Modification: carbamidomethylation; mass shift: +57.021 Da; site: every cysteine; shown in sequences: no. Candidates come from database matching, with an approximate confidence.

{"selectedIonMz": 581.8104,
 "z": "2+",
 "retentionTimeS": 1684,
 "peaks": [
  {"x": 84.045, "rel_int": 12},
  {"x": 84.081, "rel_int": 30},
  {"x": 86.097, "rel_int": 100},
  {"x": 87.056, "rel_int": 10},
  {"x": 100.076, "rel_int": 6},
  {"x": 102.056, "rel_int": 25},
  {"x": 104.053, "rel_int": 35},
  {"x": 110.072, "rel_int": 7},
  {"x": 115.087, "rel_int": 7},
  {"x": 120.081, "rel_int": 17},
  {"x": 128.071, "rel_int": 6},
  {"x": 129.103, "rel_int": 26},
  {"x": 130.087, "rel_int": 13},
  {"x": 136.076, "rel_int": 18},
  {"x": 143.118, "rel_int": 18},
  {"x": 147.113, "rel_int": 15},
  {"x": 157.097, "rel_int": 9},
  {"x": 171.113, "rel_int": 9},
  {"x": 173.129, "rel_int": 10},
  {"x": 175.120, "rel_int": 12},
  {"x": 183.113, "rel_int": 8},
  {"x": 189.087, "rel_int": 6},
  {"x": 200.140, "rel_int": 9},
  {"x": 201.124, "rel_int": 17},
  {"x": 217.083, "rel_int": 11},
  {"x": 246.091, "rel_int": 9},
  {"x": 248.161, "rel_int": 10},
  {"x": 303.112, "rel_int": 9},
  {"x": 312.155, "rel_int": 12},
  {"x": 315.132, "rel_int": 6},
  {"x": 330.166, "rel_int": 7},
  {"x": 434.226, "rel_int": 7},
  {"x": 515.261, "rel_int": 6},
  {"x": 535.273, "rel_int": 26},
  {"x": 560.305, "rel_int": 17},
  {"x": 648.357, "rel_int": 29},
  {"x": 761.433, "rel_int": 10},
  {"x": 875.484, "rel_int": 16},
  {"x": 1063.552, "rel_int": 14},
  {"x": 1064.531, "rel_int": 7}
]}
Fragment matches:
m/z 84.045: E-H2O immonium
m/z 84.081: K-NH3 immonium
m/z 86.097: L/I immonium
m/z 87.056: N immonium
m/z 102.056: E immonium
m/z 104.053: M immonium
m/z 129.103: a2
m/z 130.087: y1-NH3
m/z 147.113: y1
m/z 157.097: b2
m/z 246.091: internal-MN
m/z 248.161: y2
m/z 303.112: internal-GMN
m/z 434.226: y4
m/z 515.261: b5
m/z 535.273: y5
m/z 648.357: y6
m/z 875.484: y8
m/z 1063.552: y10
Candidate peptides:
1. VGMNIITGETK - confident
Modified residues: none
Intensity explained: 64%
Bonds covered: 8 of 10
Residues whose order the peaks leave open: N4-I5, G8-E9

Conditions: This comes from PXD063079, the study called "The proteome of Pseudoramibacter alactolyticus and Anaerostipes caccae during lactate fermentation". The study's record names Anaerostipes caccae and Pseudoramibacter alactolyticus. Proteins were cut into peptides with trypsin. Fragmentation by HCD; spectra measured on Q Exactive.